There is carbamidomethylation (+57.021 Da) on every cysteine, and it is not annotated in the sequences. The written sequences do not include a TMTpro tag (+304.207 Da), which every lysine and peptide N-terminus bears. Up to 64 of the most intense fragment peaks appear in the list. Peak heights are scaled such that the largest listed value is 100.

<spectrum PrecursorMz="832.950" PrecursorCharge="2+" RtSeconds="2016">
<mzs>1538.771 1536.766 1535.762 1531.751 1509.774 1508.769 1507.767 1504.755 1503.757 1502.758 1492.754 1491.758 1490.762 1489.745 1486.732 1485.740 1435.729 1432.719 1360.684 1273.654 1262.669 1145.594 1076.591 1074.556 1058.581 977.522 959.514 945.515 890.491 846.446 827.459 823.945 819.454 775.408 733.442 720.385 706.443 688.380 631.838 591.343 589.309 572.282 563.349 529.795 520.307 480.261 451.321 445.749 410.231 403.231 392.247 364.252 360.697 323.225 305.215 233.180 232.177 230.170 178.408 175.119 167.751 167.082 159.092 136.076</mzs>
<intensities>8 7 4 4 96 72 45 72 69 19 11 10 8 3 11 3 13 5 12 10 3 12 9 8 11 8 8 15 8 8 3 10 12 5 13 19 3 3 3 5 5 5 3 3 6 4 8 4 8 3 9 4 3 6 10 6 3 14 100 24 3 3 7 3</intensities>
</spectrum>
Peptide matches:
1. SQAEVASVWVER: 99%
Elemental formula: C67[13C]7H118N18[15N]2O23
Theoretical neutral mass: 1663.8854 Da
Bond coverage: 10 of 11
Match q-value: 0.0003
Protein: Protein SAAL1 (SAAL1, Q96ER3)
Residues: 165-176
Taxon: Homo sapiens
Termini: one end was not made by the enzyme
Residues whose order the peaks leave open: V10-E11
Fragment annotation:
159.092	imm W
175.119	y1
305.215	tag ion
364.252	a1
392.247	b1
403.231	y3
520.307	b2
563.349	a3
572.282	y4-NH3
589.309	y4
591.343	b3
688.380	y5
720.385	b4
775.408	y6
819.454	b5
823.945	p-H2O 2+
846.446	y7
890.491	b6
945.515	y8
959.514	b7-H2O
977.522	b7
1058.581	b8-H2O
1074.556	y9
1076.591	b8
1145.594	y10
1262.669	b9
1273.654	y11

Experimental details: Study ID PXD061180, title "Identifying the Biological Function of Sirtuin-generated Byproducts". Biological source: Homo sapiens. Conditions of this sample: strain: HCT116; material: cell lysate; extract: soluble fraction after 48-58 °C heat gradient; multiplexed treatments: water control, O-acetyl-ADP-ribose, ADP-ribose, nicotinamide, NAD, AMP (1 mM each). Proteins were proteolysed with trypsin. Instrument: Orbitrap Fusion Lumos; fragmentation: HCD.